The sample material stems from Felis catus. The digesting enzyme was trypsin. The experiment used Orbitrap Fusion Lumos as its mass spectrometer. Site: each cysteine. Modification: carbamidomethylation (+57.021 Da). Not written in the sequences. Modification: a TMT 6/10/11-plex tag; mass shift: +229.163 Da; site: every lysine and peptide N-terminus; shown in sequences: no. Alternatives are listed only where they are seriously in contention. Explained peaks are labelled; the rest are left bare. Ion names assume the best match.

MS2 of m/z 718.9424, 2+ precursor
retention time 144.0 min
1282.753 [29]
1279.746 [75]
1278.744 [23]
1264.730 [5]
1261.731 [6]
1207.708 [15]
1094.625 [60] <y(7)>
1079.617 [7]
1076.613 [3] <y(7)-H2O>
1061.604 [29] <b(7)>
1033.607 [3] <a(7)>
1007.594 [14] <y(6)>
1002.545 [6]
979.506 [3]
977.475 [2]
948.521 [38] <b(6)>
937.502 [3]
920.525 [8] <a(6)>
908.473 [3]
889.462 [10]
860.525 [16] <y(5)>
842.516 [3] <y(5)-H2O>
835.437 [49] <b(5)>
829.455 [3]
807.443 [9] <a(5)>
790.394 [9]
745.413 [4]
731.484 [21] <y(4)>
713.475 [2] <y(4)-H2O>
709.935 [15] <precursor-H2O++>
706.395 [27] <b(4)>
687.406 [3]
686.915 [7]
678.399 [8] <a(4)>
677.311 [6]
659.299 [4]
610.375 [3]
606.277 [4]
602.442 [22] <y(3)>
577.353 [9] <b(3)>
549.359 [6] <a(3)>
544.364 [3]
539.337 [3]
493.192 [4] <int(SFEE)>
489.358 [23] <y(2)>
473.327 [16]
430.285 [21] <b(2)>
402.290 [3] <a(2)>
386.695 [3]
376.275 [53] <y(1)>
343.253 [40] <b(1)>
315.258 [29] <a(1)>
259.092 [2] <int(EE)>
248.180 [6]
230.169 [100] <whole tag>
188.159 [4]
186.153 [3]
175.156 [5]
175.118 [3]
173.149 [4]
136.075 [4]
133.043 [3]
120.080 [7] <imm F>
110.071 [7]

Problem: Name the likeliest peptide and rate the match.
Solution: ISFEELLK
Probability correct: 99%

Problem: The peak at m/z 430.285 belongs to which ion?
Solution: At m/z 430.285: b(2), corresponding to the first 2 residues (IS), charge 1+.

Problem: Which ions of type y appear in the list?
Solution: y1, y2, y3, y4, y5, y6 and y7.

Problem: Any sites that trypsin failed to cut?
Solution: Count: 0.

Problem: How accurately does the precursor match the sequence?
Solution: With a calculated m/z of 718.9419, the error comes to +0.7 ppm.